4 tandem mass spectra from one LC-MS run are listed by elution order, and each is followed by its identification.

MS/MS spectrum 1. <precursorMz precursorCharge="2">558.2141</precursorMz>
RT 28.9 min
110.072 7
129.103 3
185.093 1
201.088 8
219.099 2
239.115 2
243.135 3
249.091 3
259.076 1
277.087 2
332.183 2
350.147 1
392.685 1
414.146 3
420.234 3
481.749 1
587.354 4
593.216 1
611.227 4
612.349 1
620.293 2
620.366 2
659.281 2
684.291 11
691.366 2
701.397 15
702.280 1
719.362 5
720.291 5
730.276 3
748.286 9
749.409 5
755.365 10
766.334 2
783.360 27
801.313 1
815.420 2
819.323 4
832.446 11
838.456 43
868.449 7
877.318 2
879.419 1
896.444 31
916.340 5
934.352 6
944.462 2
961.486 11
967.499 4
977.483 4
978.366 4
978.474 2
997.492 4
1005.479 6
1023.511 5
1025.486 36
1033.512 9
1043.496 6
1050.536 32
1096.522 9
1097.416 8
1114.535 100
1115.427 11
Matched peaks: y6 at 659.281; y8 at 877.318; y9 at 978.366; b2 at 239.115; b6 at 611.227; b7 at 748.286; b8 at 819.323; b9 at 934.352; b6-H2O at 593.216; b7-H2O at 730.276; b8-H2O at 801.313; b9-H2O at 916.340; a7 at 720.291; prec at 1115.427; Imm-H at 110.072
Putative IDs:
1. HTDCPGHADY (0.90)
Mass error: -0.1 ppm
Cleavages seen: 7 of 9
Protein's organism: Homo sapiens
Order not fixed by the main ion series: D3-C4, P5-G6
Looks chimeric with: M[Oxidation]EHNRVLEA [z=2] - y2 at 219.099; b2 at 277.087; y3 at 332.183; b3 at 414.146; y5 at 587.354; b5 at 684.291; y6 at 701.397; b6 at 783.360; y7 at 838.456; b7 at 896.444; y8 at 967.499; b8 at 1025.486

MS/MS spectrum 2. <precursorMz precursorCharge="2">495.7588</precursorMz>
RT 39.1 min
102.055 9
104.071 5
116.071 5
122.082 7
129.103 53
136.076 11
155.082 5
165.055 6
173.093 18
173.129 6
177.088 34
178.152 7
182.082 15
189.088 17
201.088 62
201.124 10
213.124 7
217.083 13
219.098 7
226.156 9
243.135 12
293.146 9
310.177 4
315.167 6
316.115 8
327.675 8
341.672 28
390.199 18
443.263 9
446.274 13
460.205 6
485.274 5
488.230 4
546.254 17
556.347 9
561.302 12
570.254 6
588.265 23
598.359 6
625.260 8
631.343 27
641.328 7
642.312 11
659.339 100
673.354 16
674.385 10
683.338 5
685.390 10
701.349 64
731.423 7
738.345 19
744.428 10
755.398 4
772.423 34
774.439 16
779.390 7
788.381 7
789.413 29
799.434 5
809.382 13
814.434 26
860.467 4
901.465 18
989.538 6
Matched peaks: y2 at 177.088; y7 at 774.439; b2 at 217.083; b4 at 460.205; b5 at 588.265; b6 at 701.349; b7 at 814.434; b8 at 901.465; b5-H2O at 570.254; b6-H2O at 683.338; a2 at 189.088; a6 at 673.354; int(DKQI) at 485.274; Imm-E at 102.055
Putative IDs:
1. SEDKQILSA (0.95)
Mass error: +0.1 ppm
Cleavages seen: 6 of 8
Protein's organism: Homo sapiens
Order not fixed by the main ion series: S1-E2, D3-K4

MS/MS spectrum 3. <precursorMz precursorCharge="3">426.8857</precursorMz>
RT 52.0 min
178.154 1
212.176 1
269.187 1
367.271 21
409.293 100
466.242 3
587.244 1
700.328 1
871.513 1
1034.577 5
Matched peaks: y3 at 466.242; y8 at 1034.577; b5 at 587.244; b6 at 700.328
Putative IDs:
1. DEARDLIQRY (0.90)
Mass error: -0.9 ppm
Cleavages seen: 4 of 9
Protein's organism: Homo sapiens
Order not fixed by the main ion series: D1-E2, A3-D5, Q8-Y10

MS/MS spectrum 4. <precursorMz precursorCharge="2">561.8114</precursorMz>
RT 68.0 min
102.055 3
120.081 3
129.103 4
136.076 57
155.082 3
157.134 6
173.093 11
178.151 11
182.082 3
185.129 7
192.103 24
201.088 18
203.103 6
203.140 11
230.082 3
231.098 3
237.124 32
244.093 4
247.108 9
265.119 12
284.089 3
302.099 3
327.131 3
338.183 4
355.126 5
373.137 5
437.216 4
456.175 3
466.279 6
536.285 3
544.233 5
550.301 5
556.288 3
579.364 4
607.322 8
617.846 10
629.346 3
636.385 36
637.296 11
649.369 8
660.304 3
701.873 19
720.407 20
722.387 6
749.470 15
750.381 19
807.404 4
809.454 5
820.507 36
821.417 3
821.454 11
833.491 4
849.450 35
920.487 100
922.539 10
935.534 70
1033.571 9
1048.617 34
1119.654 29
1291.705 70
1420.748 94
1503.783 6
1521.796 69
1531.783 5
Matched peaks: y2 at 203.140; y8 at 809.454; y9 at 922.539; b2 at 201.088; b6 at 637.296; b7 at 750.381; b8 at 849.450; b9 at 920.487; b10 at 1033.571; y2-H2O at 185.129; a2 at 173.093; a7 at 722.387; a8 at 821.454; int(IDAH) at 437.216; Imm-E at 102.055
Putative IDs:
1. AEIDAHLVALA (0.99)
Mass error: +0.2 ppm
Cleavages seen: 7 of 10
Protein's organism: Homo sapiens
Order not fixed by the main ion series: A1-E2, D4-H6

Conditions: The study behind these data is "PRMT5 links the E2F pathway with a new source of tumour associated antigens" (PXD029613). The sample analysed here came from Homo sapiens. HLA class I complexes immunoprecipitated with W6/32 antibody, eluted with acetic acid, peptides separated on ProSwift RP-1S into two pooled fractions (even/odd), label-free, Orbitrap Fusion Lumos. The sample: strain: HCT116; material: colon cancer cells. These are peptides measured without any protease digest. For these measurements the instrument was Orbitrap Fusion Lumos.